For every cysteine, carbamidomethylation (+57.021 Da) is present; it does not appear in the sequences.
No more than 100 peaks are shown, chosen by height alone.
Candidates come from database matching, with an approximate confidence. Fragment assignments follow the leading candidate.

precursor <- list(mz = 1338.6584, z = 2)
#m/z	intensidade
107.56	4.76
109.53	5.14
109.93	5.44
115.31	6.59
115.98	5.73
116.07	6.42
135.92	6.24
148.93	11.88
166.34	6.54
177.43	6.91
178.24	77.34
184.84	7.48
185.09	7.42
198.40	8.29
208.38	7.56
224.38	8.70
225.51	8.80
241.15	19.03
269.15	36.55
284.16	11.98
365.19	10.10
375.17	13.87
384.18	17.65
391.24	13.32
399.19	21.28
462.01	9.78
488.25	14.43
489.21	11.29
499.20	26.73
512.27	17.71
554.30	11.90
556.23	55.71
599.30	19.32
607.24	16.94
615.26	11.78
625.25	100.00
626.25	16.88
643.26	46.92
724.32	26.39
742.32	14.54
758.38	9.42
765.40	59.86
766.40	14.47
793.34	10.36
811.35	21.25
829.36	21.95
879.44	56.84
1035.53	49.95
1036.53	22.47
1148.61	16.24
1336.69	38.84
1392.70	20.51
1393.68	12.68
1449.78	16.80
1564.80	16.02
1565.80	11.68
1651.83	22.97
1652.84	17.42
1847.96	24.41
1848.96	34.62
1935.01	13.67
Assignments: 391.24 -> y3+ +LMK | 554.30 -> y4+ +Y | 765.40 -> y6+ +PN | 879.44 -> y7+ +N | 1035.53 -> y9+ +GV | 1148.61 -> y10+ +L | 1336.69 -> y12+ +ST | 1449.78 -> y13+ +I | 1564.80 -> y14+ +D | 1651.83 -> y15+ +S | 1847.96 -> y17+ +PV | 1935.01 -> y18+ +S | 269.15 -> b2+ +[+26.0157]-IE | 384.18 -> b3+ +D | 499.20 -> b4+ +D | 556.23 -> b5+ +G | 643.26 -> b6+ +S | 742.32 -> b7+ +V | 829.36 -> b8+ +S | 625.25 -> b6-H2O+ | 724.32 -> b7-H2O+ | 811.35 -> b8-H2O+ | 241.15 -> a2+ | 615.26 -> a6+ | 185.09 -> internal SP | 284.16 -> internal VSP | 375.17 -> internal PNY | 399.19 -> internal PVSD | 488.25 -> internal PNYL | 489.21 -> internal NPNY | 512.27 -> internal PVSDI | 599.30 -> internal PVSDIS | 626.25 -> b6-H2O+ isotope | 766.40 -> y6+ isotope | 1036.53 -> y9+ isotope | 1565.80 -> y14+ isotope | 1652.84 -> y15+ isotope | 1848.96 -> y17+ isotope
Proposed peptides:
#1 [+26.0157]-IEDDGSVSPVSDISTLGVNPNYLMK (confidence 0.90)
Share of listed intensity explained: 78%; Bond coverage: 17 of 24; Precursor neutral mass: 2675.302 Da

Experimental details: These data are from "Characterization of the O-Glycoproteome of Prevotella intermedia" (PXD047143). In terms of species, the sample is from Prevotella intermedia ATCC 25611 = DSM 20706. Recorded for this sample: strain: ATCC 25611. Digestion protease: trypsin. Note that the instrument was Orbitrap Fusion Lumos.